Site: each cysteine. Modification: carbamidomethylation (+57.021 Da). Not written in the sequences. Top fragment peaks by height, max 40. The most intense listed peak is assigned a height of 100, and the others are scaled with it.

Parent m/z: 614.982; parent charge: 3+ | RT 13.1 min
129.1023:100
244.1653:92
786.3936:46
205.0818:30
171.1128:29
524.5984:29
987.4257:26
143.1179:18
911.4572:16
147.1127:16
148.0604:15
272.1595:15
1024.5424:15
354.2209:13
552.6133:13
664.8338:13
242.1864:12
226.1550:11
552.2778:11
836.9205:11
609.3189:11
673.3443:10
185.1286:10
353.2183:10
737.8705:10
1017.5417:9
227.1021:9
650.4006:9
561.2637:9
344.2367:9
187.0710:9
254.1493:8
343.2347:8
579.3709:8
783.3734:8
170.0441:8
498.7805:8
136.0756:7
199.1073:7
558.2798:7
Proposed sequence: VATPEQAEETHAYIRK
Estimated confidence: near certain
Runners-up: -
Modified residues: none; Monoisotopic mass: 1841.9272 Da; Explained intensity: 66%; Cleavages seen: 9 of 15; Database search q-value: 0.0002; Observed mass: 1841.924 Da; Order not fixed by the main ion series: V1-A2, A7-E8, E9-H11, Y13-R15
Ions assigned:
mz,ion
147.11,y(1) +K
579.37,y(4) +YIR
650.40,y(5) +A
1017.54,y(8) +ETH
609.32,y(10)^2 +AE
673.34,y(11)^2 +Q
737.87,y(12)^2 +E
786.39,y(13)^2 +P
524.60,y(13)^3
836.92,y(14)^2 +T
558.28,y(14)^3
171.11,b(2) +VA
272.16,b(3) +T
129.10,y(1)-H2O
664.83,y(11)-NH3^2
254.15,b(3)-H2O
143.12,a(2)
244.17,a(3)
199.11,internal TP
227.10,internal PE
136.08,Y immonium

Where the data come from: The proteins underwent trypsin digestion. Fragment ions were generated by HCD.